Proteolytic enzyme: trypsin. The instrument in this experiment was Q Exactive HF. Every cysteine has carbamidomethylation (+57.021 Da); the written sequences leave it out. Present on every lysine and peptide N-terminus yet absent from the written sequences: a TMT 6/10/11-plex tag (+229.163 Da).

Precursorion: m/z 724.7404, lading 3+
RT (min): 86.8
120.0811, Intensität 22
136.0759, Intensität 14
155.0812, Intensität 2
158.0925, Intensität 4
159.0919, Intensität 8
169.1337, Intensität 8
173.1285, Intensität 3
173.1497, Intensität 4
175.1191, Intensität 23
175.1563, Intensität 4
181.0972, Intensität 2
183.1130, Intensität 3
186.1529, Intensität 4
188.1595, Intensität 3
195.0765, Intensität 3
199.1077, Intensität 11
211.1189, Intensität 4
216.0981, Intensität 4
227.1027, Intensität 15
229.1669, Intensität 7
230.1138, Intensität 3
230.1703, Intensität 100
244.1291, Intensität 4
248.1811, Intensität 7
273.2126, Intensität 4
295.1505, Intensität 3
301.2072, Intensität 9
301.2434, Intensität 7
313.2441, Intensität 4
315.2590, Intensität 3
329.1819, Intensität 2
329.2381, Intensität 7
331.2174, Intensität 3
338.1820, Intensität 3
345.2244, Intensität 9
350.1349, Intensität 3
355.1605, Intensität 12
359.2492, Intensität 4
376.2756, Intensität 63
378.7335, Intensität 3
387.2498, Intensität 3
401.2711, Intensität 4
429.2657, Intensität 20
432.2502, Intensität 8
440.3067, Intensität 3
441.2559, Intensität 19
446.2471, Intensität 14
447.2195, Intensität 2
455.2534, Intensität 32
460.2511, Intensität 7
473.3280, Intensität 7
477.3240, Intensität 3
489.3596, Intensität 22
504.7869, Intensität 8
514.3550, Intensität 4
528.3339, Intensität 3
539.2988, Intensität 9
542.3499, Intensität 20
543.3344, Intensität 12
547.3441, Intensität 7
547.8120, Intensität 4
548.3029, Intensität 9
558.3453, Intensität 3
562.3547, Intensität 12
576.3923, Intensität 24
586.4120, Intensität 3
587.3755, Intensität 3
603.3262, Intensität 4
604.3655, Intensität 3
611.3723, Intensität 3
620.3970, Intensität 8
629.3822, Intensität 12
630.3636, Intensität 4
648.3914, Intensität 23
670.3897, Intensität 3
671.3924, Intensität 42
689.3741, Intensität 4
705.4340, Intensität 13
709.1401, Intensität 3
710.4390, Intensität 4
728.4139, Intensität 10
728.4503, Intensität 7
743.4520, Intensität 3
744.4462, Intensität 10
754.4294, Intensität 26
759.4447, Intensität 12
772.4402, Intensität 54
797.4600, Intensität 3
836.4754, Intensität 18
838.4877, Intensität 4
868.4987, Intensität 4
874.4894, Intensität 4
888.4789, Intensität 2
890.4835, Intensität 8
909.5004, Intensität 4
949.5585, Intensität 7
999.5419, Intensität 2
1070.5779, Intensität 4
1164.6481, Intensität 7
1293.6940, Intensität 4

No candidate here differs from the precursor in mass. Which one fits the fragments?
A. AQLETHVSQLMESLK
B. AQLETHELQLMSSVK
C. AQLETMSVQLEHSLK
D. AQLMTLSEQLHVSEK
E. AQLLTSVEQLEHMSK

A
b and y ion matches: 16 for A, 8 for B, 8 for C, 4 for D and 4 for E.

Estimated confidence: secure
Assigned peaks:
230.1703 → cleaved tag
376.2756 → y1
772.4402 → b5
671.3924 → b4
455.2534 → b6 2+
754.4294 → b5-H2O
576.3923 → y3
489.3596 → y2
429.2657 → b2
542.3499 → b3
836.4754 → y5
446.2471 → b6-H2O 2+
705.4340 → y4
744.4462 → a5
539.2988 → b8-H2O 2+
301.2072 → b1
548.3029 → b8 2+
504.7869 → b7 2+
949.5585 → y6
1164.6481 → y8
273.2126 → a1
216.0981 → internal SQ
514.3550 → a3
401.2711 → a2
909.5004 → b6
359.2492 → y1-NH3
603.3262 → b9-H2O 2+
338.1820 → internal THV
329.1819 → internal SQL